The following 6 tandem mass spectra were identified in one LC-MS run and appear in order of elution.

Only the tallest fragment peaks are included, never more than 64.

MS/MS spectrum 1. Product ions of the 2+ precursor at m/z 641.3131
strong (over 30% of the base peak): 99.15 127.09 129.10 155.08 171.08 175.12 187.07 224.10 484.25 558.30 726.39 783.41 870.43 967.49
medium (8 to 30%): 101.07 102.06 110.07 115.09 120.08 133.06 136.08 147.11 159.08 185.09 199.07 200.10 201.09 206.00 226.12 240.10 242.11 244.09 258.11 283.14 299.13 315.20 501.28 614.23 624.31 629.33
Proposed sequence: GEAGPSGPAGPTGAR
Match probability: 0.99
Modifications: none | Elemental formula: C52H84N18O20 | Share of listed intensity explained: 67% | Backbone bonds with an ion: 10 of 14 | Neutral mass: 1280.612 Da | Residues whose order the peaks leave open: G1-E2, P11-A14
Interpreted peaks:
- imm E, 102.06
- int(GP-CO), 127.09
- int(GP), 155.08
- a_2, 159.08
- y_1, 175.12
- int(PS), 185.09
- b_2, 187.07
- int(EA), 201.09
- int(GPS-H2O), 224.10
- int(AGP), 226.12
- b_3-H2O, 240.10
- int(GPS), 242.11
- b_3, 258.11
- int(GPAG), 283.14
- int(GPSG), 299.13
- y_11²⁺, 484.25
- y_5, 501.28
- y_6, 558.30
- y_7, 629.33
- y_8, 726.39
- y_9, 783.41
- y_10, 870.43
- y_11, 967.49

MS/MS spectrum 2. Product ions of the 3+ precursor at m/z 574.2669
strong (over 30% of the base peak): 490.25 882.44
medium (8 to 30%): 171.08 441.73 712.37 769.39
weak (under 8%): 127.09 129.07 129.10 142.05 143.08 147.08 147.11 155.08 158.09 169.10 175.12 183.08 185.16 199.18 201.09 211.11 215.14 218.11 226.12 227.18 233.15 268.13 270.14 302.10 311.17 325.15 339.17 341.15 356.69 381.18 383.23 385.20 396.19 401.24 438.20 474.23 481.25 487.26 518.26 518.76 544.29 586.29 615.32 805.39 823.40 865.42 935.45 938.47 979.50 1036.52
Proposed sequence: DGEAGAQGPPGPTGPAGER
Match probability: 0.90
Modifications: none | Elemental formula: C70H109N23O28 | Share of listed intensity explained: 4% | Backbone bonds with an ion: 5 of 18 | Neutral mass: 1719.779 Da | Residues whose order the peaks leave open: D1-E3, A4-G8, P10-T13, G14-E18
Interpreted peaks:
- y_1-NH3, 158.09
- y_1, 175.12
- b_3, 302.10
- y_11²⁺, 518.26
- y_6, 586.29
- y_9-H2O, 823.40
- y_10, 938.47

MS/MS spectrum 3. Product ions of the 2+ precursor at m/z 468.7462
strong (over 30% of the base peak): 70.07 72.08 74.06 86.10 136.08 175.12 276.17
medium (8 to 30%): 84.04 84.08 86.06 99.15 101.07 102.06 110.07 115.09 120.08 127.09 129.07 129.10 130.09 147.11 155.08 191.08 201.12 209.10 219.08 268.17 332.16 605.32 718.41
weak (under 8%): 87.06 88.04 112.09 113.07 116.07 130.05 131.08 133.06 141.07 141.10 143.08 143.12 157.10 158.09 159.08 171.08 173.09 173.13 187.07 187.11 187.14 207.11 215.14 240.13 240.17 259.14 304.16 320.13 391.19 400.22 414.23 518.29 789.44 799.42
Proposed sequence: M(ox)ALTPYPK
Match probability: 0.90
Other contenders: MSITKNDK 0.05
Modifications: oxidation on M1 | Elemental formula: C43H69N9O12S | Share of listed intensity explained: 45% | Backbone bonds with an ion: 4 of 7 | Neutral mass: 935.478 Da | Residues whose order the peaks leave open: T4-P7
Interpreted peaks for the leading candidate:
- imm P, 70.07
- imm T, 74.06
- imm K-NH3, 84.08
- imm L/I, 86.10
- y_1-H2O, 129.10
- y_1-NH3, 130.09
- imm Y, 136.08
- y_1, 147.11
- b_2-CH4SO, 155.08
- a_2, 191.08
- b_2, 219.08
- b_3-CH4SO, 268.17
- a_3, 304.16
- b_3, 332.16
- y_5, 605.32
- y_6, 718.41
- y_7, 789.44

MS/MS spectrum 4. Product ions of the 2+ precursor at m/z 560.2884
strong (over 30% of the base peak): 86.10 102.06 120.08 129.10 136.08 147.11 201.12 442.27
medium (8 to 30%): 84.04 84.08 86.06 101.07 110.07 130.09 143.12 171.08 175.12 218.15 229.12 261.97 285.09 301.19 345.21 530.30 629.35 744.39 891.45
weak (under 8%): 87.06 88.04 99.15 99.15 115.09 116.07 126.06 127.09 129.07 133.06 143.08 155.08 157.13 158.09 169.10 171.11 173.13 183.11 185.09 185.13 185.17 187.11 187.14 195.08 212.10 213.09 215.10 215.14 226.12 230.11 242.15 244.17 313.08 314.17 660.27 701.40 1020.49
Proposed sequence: VEFDVTQGPK
Match probability: 0.99
Modifications: none | Elemental formula: C50H78N12O17 | Share of listed intensity explained: 43% | Backbone bonds with an ion: 8 of 9 | Neutral mass: 1118.562 Da | Residues whose order the peaks leave open: T6-Q7
Interpreted peaks:
- imm E-H2O, 84.04
- imm K-NH3, 84.08
- imm D, 88.04
- imm Q, 101.07
- imm E, 102.06
- imm F, 120.08
- y_1-H2O, 129.10
- y_1-NH3, 130.09
- y_1, 147.11
- a_2, 201.12
- b_2, 229.12
- y_2, 244.17
- y_3, 301.19
- y_5, 530.30
- y_6, 629.35
- y_7, 744.39
- y_8, 891.45
- y_9, 1020.49

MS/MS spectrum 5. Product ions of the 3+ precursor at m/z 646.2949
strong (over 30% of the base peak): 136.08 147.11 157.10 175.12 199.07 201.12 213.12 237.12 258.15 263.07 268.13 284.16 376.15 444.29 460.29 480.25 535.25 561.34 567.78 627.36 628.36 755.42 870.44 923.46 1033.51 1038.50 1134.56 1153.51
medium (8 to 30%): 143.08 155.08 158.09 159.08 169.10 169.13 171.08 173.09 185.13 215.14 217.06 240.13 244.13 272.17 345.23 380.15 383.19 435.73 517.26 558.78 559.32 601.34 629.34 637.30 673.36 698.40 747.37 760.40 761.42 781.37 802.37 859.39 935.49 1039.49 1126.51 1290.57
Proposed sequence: M(ox)DIGTLHDDYSNDVVAR
Match probability: 0.99
Modifications: oxidation on M1 | Elemental formula: C80H125N23O31S | Share of listed intensity explained: 28% | Backbone bonds with an ion: 11 of 16 | Neutral mass: 1935.863 Da | Residues whose order the peaks leave open: M1-D2, G4-L6, V15-A16
Interpreted peaks:
- imm Y, 136.08
- y_1-NH3, 158.09
- y_1, 175.12
- b_2-CH4SO, 199.07
- b_2, 263.07
- y_3, 345.23
- b_3, 376.15
- y_4, 444.29
- y_5, 559.32
- y_6, 673.36
- y_7, 760.40
- y_14²⁺, 781.37
- y_8, 923.46
- y_10, 1153.51
- y_11, 1290.57

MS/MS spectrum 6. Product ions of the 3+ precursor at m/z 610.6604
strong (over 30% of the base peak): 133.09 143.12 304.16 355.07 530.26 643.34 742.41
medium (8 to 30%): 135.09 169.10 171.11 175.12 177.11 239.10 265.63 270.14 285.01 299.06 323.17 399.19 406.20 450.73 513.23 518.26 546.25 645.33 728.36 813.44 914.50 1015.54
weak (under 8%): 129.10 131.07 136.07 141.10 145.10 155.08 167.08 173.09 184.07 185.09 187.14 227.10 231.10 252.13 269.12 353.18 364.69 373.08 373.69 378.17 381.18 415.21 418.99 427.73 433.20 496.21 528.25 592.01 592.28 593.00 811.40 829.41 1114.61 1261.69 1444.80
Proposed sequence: AVPATEFVTTAVLPEER
Match probability: 0.99
Modifications: none | Elemental formula: C82H132N20O27 | Share of listed intensity explained: 48% | Backbone bonds with an ion: 12 of 16 | Neutral mass: 1828.959 Da | Residues whose order the peaks leave open: A1-V2, P3-E6
Interpreted peaks:
- a_2, 143.12
- b_2, 171.11
- y_1, 175.12
- int(PAT-H2O), 252.13
- y_4²⁺, 265.63
- int(PAT), 270.14
- y_2, 304.16
- int(TEF), 378.17
- int(PATE), 399.19
- y_3, 433.20
- y_4-NH3, 513.23
- y_4, 530.26
- int(PATEF), 546.25
- y_5, 643.34
- int(PATEFV), 645.33
- y_6, 742.41
- y_7, 813.44
- y_8, 914.50
- y_9, 1015.54
- y_10, 1114.61
- y_11, 1261.69

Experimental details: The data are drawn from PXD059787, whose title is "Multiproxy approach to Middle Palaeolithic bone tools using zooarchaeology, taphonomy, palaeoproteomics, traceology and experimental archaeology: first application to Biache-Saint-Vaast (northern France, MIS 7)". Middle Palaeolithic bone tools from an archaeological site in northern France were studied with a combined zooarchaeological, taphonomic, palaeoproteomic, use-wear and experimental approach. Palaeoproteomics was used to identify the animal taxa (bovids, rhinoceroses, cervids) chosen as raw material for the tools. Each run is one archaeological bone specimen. 10 mg bone powder drilled with a diamond-tipped drill, digested in 96-well plates, C18 plate peptide cleanup; analysed by MALDI-FTICR (solarix XR 9.4 T) and nanoLC Orbitrap Q Exactive Plus. The proteins underwent trypsin digestion. Fragmentation | HCD.